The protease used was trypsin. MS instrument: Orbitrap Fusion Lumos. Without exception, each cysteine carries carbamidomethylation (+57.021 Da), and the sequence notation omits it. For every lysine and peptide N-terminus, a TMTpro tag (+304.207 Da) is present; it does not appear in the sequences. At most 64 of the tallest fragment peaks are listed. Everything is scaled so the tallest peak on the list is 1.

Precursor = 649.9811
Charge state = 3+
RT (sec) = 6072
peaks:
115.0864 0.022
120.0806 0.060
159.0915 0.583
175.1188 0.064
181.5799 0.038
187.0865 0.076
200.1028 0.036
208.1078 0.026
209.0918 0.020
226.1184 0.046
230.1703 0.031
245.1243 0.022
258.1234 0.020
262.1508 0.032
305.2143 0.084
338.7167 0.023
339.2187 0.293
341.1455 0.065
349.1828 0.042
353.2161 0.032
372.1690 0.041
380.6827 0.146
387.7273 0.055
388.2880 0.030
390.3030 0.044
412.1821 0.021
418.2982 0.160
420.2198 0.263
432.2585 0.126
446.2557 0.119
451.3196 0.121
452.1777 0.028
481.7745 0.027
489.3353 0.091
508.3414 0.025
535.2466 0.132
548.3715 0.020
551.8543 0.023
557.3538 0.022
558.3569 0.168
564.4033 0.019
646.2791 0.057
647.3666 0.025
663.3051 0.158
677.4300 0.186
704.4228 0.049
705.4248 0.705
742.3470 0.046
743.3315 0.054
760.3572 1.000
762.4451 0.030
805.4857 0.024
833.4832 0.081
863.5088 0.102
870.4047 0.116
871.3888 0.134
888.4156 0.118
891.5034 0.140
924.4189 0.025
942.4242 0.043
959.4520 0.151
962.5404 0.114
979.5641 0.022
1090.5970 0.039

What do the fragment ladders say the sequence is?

Precursor: m/z 649.9811; charge: 3+; neutral mass: 1946.921 Da.

y series, reading in from the C-terminus, initial value water plus a proton (19.018):
y1 175.1188: +156.1010 = R
y2 262.1508: +87.0320 = S
y3 349.1828: +87.0320 = S
y4 420.2198: +71.0370 = A
y5 535.2466: +115.0268 = D
y6 663.3051: +128.0585 = Q
y7 760.3572: +97.0521 = P
y8 888.4156: +128.0584 = Q
y9 959.4520: +71.0364 = A
Intact peptide (MH+) less the final y ion: 988.48 = an unassigned stretch

b series, reading in from the N-terminus, initial value a proton (1.007):
b1 418.2982: +417.2909 = L/I with the terminal +304.21
b2 489.3353: +71.0371 = A

Across the two ladders, b 489.3353 to the complement of y 959.4520: 500.15 = an unassigned stretch

These steps get as far as LA{500.15}AQPQDASSR, leaving the gaps open. Each L may be isoleucine.

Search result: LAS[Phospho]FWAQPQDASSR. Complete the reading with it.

S[Phospho]FW weighs 500.146, for the gap of 500.15.
Whole peptide: calculated 1946.921 Da, measured 1946.921.

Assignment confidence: 99%
Fragment ions:
| m/z | ion |
|---|---|
| 120.0806 | immonium F |
| 159.0915 | immonium W |
| 175.1188 | y1 |
| 200.1028 | int. AQ |
| 226.1184 | int. QP |
| 245.1243 | y2-NH3 |
| 258.1234 | int. WA |
| 262.1508 | y2 |
| 305.2143 | tag ion |
| 341.1455 | int. PQD |
| 349.1828 | y3 |
| 372.1690 | y7-NH3++ |
| 380.6827 | y7++ |
| 390.3030 | a1 |
| 412.1821 | int. PQDA |
| 418.2982 | b1 |
| 420.2198 | y4 |
| 489.3353 | b2 |
| 535.2466 | y5 |
| 558.3569 | b3-H3PO4 |
| 646.2791 | y6-NH3 |
| 663.3051 | y6 |
| 705.4248 | b4-H3PO4 |
| 742.3470 | y7-H2O |
| 743.3315 | y7-NH3 |
| 760.3572 | y7 |
| 870.4047 | y8-H2O |
| 871.3888 | y8-NH3 |
| 888.4156 | y8 |
| 891.5034 | b5-H3PO4 |
| 942.4242 | y9-NH3 |
| 959.4520 | y9 |
| 962.5404 | b6-H3PO4 |
| 1090.5970 | b7-H3PO4 |